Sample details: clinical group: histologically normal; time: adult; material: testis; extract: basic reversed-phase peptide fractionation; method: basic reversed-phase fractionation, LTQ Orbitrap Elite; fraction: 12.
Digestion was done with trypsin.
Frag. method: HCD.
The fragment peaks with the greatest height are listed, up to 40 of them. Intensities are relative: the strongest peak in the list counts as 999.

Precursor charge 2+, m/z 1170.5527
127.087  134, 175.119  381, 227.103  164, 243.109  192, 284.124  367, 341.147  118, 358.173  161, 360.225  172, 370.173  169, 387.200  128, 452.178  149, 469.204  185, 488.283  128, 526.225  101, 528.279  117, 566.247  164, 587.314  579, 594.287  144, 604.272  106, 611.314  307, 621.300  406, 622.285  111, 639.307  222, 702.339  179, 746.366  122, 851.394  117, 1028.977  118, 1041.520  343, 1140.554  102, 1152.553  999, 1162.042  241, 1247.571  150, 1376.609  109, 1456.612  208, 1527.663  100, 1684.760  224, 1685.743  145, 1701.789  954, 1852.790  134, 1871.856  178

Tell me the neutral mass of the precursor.
2339.091 Da, found by subtracting 1.00728 from the m/z and multiplying the difference by 2.

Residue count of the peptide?
It contains 21 residues.

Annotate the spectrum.
  360.225 y3
  488.283 y4
  746.366 y6
  1247.571 y10
  1376.609 y11
  1701.789 y14
  851.394 y14++
  1028.977 y18++
  284.124 b3
  341.147 b4
  469.204 b5
  526.225 b6
  639.307 b7
  1852.790 b17
  1684.760 y14-NH3
  452.178 b5-NH3
  621.300 b7-H2O
  622.285 b7-NH3
  127.087 a2
  611.314 a7
  1162.042 prec-NH3++
  227.103 int PE
  243.109 int QN
  387.200 int ETR

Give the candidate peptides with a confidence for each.
GPEGQGLPEVETREDEEQNVK
How sure: secure

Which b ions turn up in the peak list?
b3, b4, b5, b6, b7 and b17.

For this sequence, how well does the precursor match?
Calculated m/z: 1170.5511; error: +1.3 ppm.

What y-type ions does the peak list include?
y3, y4, y6, y10, y11, y14 and y18.